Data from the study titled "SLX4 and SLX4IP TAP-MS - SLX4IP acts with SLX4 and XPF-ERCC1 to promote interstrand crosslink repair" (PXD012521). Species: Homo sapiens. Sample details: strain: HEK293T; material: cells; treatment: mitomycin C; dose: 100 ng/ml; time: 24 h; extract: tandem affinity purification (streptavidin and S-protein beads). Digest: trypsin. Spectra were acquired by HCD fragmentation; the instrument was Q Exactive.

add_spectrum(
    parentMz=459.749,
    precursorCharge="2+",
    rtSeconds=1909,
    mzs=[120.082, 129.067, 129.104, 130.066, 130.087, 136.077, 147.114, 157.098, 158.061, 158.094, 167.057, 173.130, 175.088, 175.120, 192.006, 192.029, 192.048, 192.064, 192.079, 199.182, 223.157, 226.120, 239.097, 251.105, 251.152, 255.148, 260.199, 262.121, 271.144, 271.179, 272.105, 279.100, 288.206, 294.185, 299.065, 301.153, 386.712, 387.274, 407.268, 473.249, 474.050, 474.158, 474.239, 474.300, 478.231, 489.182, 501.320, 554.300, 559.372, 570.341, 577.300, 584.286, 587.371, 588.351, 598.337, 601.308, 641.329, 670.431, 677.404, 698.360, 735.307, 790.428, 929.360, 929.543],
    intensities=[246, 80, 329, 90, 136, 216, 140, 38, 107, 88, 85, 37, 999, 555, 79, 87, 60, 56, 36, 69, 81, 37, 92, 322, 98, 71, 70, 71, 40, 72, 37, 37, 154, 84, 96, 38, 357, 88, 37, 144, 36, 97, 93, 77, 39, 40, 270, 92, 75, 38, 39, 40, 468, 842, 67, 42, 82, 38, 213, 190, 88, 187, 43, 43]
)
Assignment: QMAVGSGLR
Confidence in the match: 0.65
Other possibilities: none close
Measured neutral mass: 917.483 Da
Labelled peaks:
mz,ion
158.09,y(1)-NH3
175.12,y(1)
271.18,y(2)-NH3
288.21,y(2)
301.15,internal VGSG
386.71,y(8)-H2O++
570.34,y(6)-H2O
588.35,y(6)
790.43,y(8)